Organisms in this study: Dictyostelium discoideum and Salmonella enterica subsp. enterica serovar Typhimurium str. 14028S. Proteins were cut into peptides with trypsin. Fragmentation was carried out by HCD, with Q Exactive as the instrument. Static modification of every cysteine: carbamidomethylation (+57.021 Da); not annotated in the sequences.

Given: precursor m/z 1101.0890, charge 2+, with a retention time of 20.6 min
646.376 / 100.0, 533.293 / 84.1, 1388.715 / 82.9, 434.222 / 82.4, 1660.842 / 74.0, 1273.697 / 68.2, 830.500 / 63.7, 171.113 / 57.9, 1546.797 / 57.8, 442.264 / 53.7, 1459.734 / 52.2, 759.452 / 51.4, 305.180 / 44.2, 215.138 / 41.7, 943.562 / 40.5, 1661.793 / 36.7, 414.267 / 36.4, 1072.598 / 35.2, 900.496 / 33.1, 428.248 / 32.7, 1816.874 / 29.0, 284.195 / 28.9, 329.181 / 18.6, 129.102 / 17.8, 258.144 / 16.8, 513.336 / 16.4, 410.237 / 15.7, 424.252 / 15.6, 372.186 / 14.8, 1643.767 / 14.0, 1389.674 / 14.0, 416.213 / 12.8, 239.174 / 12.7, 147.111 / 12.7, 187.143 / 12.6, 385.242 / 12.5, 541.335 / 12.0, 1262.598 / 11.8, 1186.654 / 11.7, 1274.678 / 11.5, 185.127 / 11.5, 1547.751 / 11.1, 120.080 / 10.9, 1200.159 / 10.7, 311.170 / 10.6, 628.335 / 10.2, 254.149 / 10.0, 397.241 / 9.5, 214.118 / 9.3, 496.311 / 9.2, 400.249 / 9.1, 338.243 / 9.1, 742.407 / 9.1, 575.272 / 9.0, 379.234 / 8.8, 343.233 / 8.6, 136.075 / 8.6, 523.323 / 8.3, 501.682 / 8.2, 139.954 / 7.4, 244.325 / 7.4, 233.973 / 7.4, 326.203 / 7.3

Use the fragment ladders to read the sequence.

Converting the precursor at m/z 1101.0890 (2+) to neutral mass gives 2200.163 Da.

y ladder, starting at 19.018 for water plus a proton, read from the C-terminus:
y1 147.111: +128.093 = K
y3 305.180: +158.069 = a gap (could be A + S, or G + T, in either order)
y4 434.222: +129.042 = E
y5 533.293: +99.071 = V
y6 646.376: +113.083 = L/I
y7 759.452: +113.076 = L/I
y8 830.500: +71.048 = A
y 1186.654: +356.154 = a stretch that the mass alone does not identify
y 1273.697: +87.043 = S
y 1388.715: +115.018 = D
y 1546.797: +158.082 = a gap (could be A + S, or G + T, in either order)
y 1660.842: +114.045 = N
Last y ion to MH+: 540.33 = a stretch that the mass alone does not identify

We read the b series from the N-terminus, starting from a proton (1.007):
b2 171.113: +170.106 = a gap (could be A + V, or G + L/I, in either order)
b3 284.195: +113.082 = L/I
b4 385.242: +101.047 = T
b5 442.264: +57.022 = G
b6 541.335: +99.071 = V
b8 742.407: +201.072 = a gap (could be N + S, in either order)

Across the two ladders, b 742.407 to the complement of y 1546.797: 87.03 = S
Across the two ladders, b 742.407 to the complement of y 1388.715: 71.06 = A

Result: [170.106 Da]LTGVNSADS[356.154 Da]ALLVE[158.069 Da]K, incomplete where a mass is shown. I and L are not distinguished.

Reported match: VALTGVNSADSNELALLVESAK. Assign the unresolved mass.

170.106 = VA (calculated 170.106)
356.154 = NEL (calculated 356.170)
158.069 = SA (calculated 158.069)
Peptide mass: 2200.159 Da (calculated).

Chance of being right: 99%
Annotation: y1 +K at 147.111 | y3 +SA at 305.180 | y4 +E at 434.222 | y5 +V at 533.293 | y6 +L at 646.376 | y7 +L at 759.452 | y8 +A at 830.500 | y11 +NEL at 1186.654 | y12 +S at 1273.697 | y13 +D at 1388.715 | y15 +SA at 1546.797 | y16 +N at 1660.842 | b2 +VA at 171.113 | b3 +L at 284.195 | b4 +T at 385.242 | b5 +G at 442.264 | b6 +V at 541.335 | b8 +NS at 742.407 | y1-18 at 129.102 | y4-18 at 416.213 | b5-18 at 424.252 | b6-18 at 523.323 | a5 at 414.267 | a6 at 513.336 | internal-AL at 185.127 | internal-LT-28 at 187.143 | internal-VN at 214.118 | internal-LT at 215.138 | internal-TGV at 258.144 | internal-TGVN at 372.186